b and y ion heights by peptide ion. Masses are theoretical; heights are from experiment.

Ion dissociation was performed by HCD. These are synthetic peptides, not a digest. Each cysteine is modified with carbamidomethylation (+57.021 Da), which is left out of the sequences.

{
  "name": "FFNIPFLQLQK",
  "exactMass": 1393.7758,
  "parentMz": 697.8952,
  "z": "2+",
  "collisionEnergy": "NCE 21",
  "mz": [147.113, 295.144, 409.187, 522.271, 624.361, 873.519, 986.603, 1100.646],
  "ab": [1.98, 8.24, 35.89, 27.95, 2.07, 100.00, 2.95, 11.25],
  "ion": ["y1", "b2", "b3", "b4", "y10++", "y7", "y8", "y9"]
}

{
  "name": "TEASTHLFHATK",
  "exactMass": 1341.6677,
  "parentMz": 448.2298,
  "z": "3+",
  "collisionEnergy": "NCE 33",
  "mz": [147.113, 231.098, 248.160, 302.135, 319.198, 427.238, 456.257, 477.761, 521.277, 556.796, 603.325, 621.317, 716.409, 853.468, 954.516, 1041.548],
  "ab": [41.70, 64.06, 41.75, 3.41, 31.62, 53.91, 20.32, 28.91, 40.11, 100.00, 52.20, 30.40, 46.83, 20.29, 6.84, 5.19],
  "ion": ["y1", "b2", "y2", "b3", "y3", "y7++", "y4", "y8++", "y9++", "y10++", "y5", "y11++", "y6", "y7", "y8", "y9"]
}

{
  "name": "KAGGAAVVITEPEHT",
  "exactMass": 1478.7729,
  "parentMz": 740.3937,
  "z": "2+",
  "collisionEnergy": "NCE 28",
  "mz": [120.066, 200.139, 257.124, 257.161, 314.182, 327.700, 384.242, 385.219, 386.167, 434.766, 456.257, 483.220, 499.287, 555.325, 612.262, 654.393, 676.346, 680.865, 713.310, 767.477, 826.394, 868.525, 925.463, 997.568, 1024.531, 1094.620, 1095.568, 1166.605, 1223.663, 1280.648, 1351.685],
  "ab": [0.90, 13.29, 86.38, 4.61, 3.59, 0.78, 0.89, 20.25, 5.97, 2.19, 26.51, 100.00, 0.79, 45.58, 11.80, 40.82, 0.90, 56.59, 29.91, 29.57, 27.34, 10.47, 31.05, 35.72, 14.56, 1.65, 12.52, 2.93, 27.39, 8.20, 3.87],
  "ion": ["y1", "b2", "y2", "b3", "b4", "b8++", "b9++", "b5", "y3", "b10++", "b6", "y4", "b11++", "b7", "y5", "b8", "y14++", "b14++", "y6", "b9", "y7", "b10", "y8", "b11", "y9", "b12", "y10", "y11", "b13", "y13", "y14"]
}

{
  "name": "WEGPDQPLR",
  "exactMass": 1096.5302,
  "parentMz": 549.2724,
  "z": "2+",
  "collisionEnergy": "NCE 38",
  "mz": [175.119, 288.203, 316.129, 363.201, 373.151, 385.256, 391.711, 513.314, 585.230, 628.341, 725.394, 782.416, 911.458],
  "ab": [33.42, 3.93, 6.80, 4.73, 2.46, 39.84, 0.92, 60.06, 0.66, 13.77, 23.69, 100.00, 32.64],
  "ion": ["y1", "y2", "b2", "y6++", "b3", "y3", "y7++", "y4", "b5", "y5", "y6", "y7", "y8"]
}

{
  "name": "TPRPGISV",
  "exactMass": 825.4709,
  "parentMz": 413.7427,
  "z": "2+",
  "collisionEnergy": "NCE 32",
  "mz": [118.086, 199.108, 205.118, 255.145, 311.687, 355.203, 355.209, 363.219, 452.262, 472.277, 509.283, 622.367, 628.378, 709.399, 725.430],
  "ab": [52.49, 2.92, 86.08, 2.17, 1.88, 24.89, 24.89, 5.19, 0.73, 6.38, 64.40, 100.00, 11.71, 42.80, 24.45],
  "ion": ["y1", "b2", "y2", "b5++", "b6++", "b7++", "b3", "y7++", "b4", "y5", "b5", "b6", "y6", "b7", "y7"]
}

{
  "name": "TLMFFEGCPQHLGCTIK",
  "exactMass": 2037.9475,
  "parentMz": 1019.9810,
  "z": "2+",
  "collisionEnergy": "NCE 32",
  "mz": [147.113, 215.139, 260.197, 346.180, 361.245, 493.248, 521.275, 527.279, 578.297, 607.294, 635.805, 640.316, 691.381, 700.326, 731.336, 769.359, 773.861, 828.440, 847.395, 912.915, 956.498, 969.457, 986.411, 1053.551, 1213.582, 1270.603, 1348.581, 1399.646, 1461.665, 1518.687, 1546.714, 1693.782],
  "ab": [11.69, 75.68, 10.88, 48.02, 12.05, 18.33, 6.98, 2.09, 38.89, 2.16, 8.62, 3.31, 23.78, 10.55, 2.01, 5.47, 20.83, 27.61, 35.13, 39.43, 5.54, 9.34, 7.31, 100.00, 14.31, 59.38, 5.14, 29.52, 5.79, 2.33, 23.43, 5.97],
  "ion": ["y1", "b2", "y2", "b3", "y3", "b4", "y4", "y9++", "y5", "y10++", "y11++", "b5", "y6", "y12++", "b12++", "b6", "y13++", "y7", "y14++", "y15++", "y8", "y16++", "b8", "y9", "y10", "y11", "b11", "y12", "b12", "b13", "y13", "y14"]
}

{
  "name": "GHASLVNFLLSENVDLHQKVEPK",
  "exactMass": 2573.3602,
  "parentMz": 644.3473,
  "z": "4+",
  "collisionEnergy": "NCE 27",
  "mz": [147.113, 195.088, 244.166, 266.125, 283.158, 340.180, 353.157, 373.208, 413.714, 466.241, 470.256, 472.277, 489.790, 508.267, 526.798, 545.962, 547.304, 565.309, 570.314, 583.656, 596.838, 600.372, 616.320, 632.679, 653.859, 679.352, 718.381, 728.430, 741.391, 761.897, 777.741, 818.439, 826.421, 865.489, 874.981, 939.505, 1005.536, 1052.589, 1093.600],
  "ab": [1.89, 2.61, 22.96, 2.78, 2.93, 6.16, 1.16, 3.28, 24.30, 6.07, 12.07, 1.56, 3.89, 1.89, 3.08, 7.90, 4.14, 10.78, 2.35, 2.59, 4.61, 1.78, 2.50, 1.89, 12.87, 37.40, 15.91, 1.45, 1.21, 84.08, 1.31, 100.00, 41.72, 2.51, 18.59, 17.49, 2.44, 1.57, 3.04],
  "ion": ["y1", "b2", "y2", "b3", "b6++", "b7++", "b4", "y3", "b8++", "b5", "b9++", "y4", "y8++", "y13+++", "b10++", "y14+++", "y9++", "b6", "b11++", "y15+++", "y10++", "y5", "b17+++", "y16+++", "y11++", "b7", "y12++", "y6", "b14++", "y13++", "b21+++", "y14++", "b8", "y7", "y15++", "b9", "y17++", "b10", "y9"]
}

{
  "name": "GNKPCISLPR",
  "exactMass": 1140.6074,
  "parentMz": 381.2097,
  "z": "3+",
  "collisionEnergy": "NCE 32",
  "mz": [136.589, 172.072, 175.119, 199.113, 272.172, 279.129, 300.167, 385.256, 397.219, 421.731, 472.288, 485.779, 557.250, 585.372, 670.334, 745.403, 842.455],
  "ab": [1.79, 5.04, 31.37, 2.10, 56.54, 0.86, 1.87, 18.37, 13.66, 7.53, 100.00, 6.16, 13.90, 15.00, 0.86, 9.39, 13.48],
  "ion": ["y2++", "b2", "y1", "b4++", "y2", "b5++", "b3", "y3", "b4", "y7++", "y4", "y8++", "b5", "y5", "b6", "y6", "y7"]
}

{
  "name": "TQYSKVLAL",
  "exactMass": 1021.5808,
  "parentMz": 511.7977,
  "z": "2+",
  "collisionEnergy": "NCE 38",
  "mz": [132.102, 203.139, 230.114, 393.177, 480.209, 543.386, 608.304, 630.419, 707.372, 793.482, 820.456],
  "ab": [49.80, 33.03, 100.00, 6.00, 6.11, 4.17, 4.71, 10.61, 15.32, 8.59, 2.64],
  "ion": ["y1", "y2", "b2", "b3", "b4", "y5", "b5", "y6", "b6", "y7", "b7"]
}

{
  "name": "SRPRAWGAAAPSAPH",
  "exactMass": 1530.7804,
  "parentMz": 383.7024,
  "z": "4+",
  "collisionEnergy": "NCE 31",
  "mz": [156.077, 244.140, 249.151, 253.130, 254.629, 284.669, 290.148, 324.167, 377.709, 406.220, 411.199, 427.227, 441.738, 477.257, 497.294, 508.251, 512.775, 579.289, 596.305, 754.411, 811.432, 882.469, 953.506],
  "ab": [43.33, 3.26, 0.95, 60.99, 44.65, 0.55, 0.59, 6.77, 0.35, 13.38, 24.44, 1.22, 53.91, 100.00, 0.52, 18.86, 36.60, 0.45, 0.59, 0.40, 0.51, 1.34, 1.58],
  "ion": ["y1", "b2", "b4++", "y2", "y5++", "b5++", "y6++", "y3", "b6++", "b7++", "y4", "b13+++", "b8++", "b9++", "b4", "y5", "b10++", "y6", "y12++", "b6", "b7", "b8", "b9"]
}